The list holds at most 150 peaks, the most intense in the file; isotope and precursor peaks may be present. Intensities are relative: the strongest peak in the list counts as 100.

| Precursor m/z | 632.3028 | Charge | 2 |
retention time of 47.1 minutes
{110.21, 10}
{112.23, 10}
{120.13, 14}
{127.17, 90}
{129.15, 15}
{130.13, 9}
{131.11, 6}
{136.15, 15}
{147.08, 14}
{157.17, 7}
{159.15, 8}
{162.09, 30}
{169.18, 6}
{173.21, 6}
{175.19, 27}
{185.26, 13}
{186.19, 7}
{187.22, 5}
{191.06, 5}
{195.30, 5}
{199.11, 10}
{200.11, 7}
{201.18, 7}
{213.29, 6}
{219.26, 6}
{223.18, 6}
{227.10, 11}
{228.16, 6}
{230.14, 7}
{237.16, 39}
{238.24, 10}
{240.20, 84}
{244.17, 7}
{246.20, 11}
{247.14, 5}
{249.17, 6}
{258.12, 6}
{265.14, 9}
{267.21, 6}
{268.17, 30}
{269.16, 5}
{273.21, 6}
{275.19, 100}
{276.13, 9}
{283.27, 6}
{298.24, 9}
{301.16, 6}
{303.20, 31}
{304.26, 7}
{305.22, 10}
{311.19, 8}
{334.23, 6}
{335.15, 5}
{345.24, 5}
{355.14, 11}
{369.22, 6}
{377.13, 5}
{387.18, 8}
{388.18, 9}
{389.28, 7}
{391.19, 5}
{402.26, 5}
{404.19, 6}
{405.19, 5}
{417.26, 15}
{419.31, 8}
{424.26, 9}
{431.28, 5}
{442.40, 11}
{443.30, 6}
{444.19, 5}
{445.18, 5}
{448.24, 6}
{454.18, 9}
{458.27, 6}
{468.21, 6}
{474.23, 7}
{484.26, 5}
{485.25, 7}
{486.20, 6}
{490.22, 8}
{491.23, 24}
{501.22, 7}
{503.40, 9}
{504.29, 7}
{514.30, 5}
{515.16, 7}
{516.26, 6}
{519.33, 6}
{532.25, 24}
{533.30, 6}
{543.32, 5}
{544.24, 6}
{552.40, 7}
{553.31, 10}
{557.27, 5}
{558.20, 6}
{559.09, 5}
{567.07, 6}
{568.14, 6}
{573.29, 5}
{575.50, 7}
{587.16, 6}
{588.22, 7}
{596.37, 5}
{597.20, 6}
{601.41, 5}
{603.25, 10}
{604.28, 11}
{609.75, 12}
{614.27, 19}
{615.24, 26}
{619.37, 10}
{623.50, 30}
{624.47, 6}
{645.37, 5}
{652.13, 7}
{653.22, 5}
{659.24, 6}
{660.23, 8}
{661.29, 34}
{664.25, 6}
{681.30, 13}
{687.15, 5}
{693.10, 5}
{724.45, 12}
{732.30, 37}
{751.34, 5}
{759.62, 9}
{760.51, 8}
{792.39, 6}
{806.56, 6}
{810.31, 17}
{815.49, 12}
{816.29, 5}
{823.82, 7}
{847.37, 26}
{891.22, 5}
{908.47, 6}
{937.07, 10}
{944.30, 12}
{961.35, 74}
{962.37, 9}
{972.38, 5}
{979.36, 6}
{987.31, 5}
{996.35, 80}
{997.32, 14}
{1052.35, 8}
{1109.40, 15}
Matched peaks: imm Y 136.15, y1 175.19, a2 275.19, b2 303.20, y3-NH3 387.18, y3 404.19, b3 417.26, y8^2 424.26, y4-NH3 474.23, y4 491.23, b4-H2O 514.30, b4-NH3 515.16, b4 532.25, b4+i 533.30, b5 603.25, y5 604.28, precursor-H2O^2 623.50, b6 660.23, y6 661.29, y7 732.30, y8 847.37, y9 961.35, y9+i 962.37
Candidate: (+26)-LYNDAGISNDR
Estimated probability: 80%
Alternative assignments: none in contention
Observed mass: 1262.591 Da

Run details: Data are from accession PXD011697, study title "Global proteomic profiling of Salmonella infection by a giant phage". The sample under study is from Salmonella phage SPN3US. The sample: material: cells; medium: M9CA medium with glucose. Enzymatic digestion was performed using trypsin. Acquired on Orbitrap Fusion Lumos. The fragment scans are low resolution (about ±0.5 m/z).